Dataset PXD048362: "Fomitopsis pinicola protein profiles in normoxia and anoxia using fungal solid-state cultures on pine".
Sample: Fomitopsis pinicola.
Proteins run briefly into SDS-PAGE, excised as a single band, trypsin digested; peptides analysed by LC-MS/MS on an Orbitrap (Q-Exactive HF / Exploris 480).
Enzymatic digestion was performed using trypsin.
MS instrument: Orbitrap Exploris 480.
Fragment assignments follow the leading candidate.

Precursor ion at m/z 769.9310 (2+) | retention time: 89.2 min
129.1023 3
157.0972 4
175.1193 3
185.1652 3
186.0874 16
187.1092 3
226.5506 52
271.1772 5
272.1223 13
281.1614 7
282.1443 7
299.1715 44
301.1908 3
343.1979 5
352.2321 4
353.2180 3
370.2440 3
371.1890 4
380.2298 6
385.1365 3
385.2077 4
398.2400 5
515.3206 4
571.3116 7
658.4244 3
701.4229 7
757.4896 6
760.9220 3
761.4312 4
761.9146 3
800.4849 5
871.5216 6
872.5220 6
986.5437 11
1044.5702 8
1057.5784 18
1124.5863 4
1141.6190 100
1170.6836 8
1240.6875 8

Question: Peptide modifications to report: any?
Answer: Nope.

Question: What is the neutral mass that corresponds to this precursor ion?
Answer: 1537.847 Da; that is (m/z − 1.00728) times 2.

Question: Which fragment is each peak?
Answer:
175.1193,y1
186.0874,b2
187.1092,internal SV
271.1772,a3
281.1614,b3-H2O
282.1443,b3-NH3
299.1715,b3
370.2440,y7-H2O++
380.2298,b4-H2O
385.1365,internal PGDD
398.2400,b4
571.3116,y11++
658.4244,y6
757.4896,y7
760.9220,precursor-H2O++
872.5220,y8
1044.5702,y10
1124.5863,y11-NH3
1141.6190,y11
1240.6875,y12

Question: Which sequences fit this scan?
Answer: QGLVPGDDVLSVLAR [high]

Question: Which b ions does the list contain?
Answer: b2, b3 and b4.

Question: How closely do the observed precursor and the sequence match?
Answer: Using the theoretical m/z of 769.9305, one obtains an error of +0.7 ppm.

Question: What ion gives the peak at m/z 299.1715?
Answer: The peak at m/z 299.1715 is b3: the first 3 residues (QGL), charge 1+.